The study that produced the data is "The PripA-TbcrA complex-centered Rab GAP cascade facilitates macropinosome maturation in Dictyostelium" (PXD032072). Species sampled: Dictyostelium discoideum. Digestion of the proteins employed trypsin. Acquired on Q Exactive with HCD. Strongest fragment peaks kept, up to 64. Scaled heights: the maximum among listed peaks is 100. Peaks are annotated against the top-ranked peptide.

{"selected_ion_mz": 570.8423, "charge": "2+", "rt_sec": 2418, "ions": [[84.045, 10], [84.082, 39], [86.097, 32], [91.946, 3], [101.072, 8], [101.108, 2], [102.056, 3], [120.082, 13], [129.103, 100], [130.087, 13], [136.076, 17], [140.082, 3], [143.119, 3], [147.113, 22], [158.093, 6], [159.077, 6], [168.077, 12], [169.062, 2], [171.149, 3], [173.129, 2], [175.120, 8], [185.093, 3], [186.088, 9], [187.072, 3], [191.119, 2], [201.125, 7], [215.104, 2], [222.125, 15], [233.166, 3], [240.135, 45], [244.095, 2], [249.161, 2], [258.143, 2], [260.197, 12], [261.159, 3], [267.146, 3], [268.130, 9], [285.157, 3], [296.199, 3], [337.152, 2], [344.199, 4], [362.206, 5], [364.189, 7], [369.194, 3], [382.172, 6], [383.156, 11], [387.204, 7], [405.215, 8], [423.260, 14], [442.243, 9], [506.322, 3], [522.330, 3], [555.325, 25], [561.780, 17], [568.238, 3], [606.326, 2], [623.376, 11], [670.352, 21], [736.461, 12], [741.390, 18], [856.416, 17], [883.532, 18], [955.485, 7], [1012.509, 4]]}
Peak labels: 84.045 is imm(E-H2O) | 84.082 is imm(K-NH3) | 86.097 is imm(L/I) | 101.108 is imm(K) | 102.056 is a(1) | 120.082 is imm(F) | 129.103 is y(1)-H2O | 130.087 is y(1)-NH3 | 136.076 is imm(Y) | 147.113 is y(1) | 240.135 is b(2)-H2O | 258.143 is b(2) | 260.197 is y(2) | 344.199 is int. FLT-H2O | 362.206 is int. FLT | 364.189 is int. TVY | 387.204 is b(3)-H2O | 405.215 is b(3) | 423.260 is y(3) | 506.322 is y(8)(2+) | 522.330 is y(4) | 623.376 is y(5) | 736.461 is y(6) | 883.532 is y(7)
Likeliest peptide: EKFLTVYLK - 99%
Chemical formula: C56H89N11O14
Error: +9.6 ppm
Share of listed intensity explained: 60%
Backbone bonds with an ion: 8 of 8
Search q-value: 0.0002
Protein match: Large ribosomal subunit protein eL6 (rpl6, Q54D63)
Location: 212-220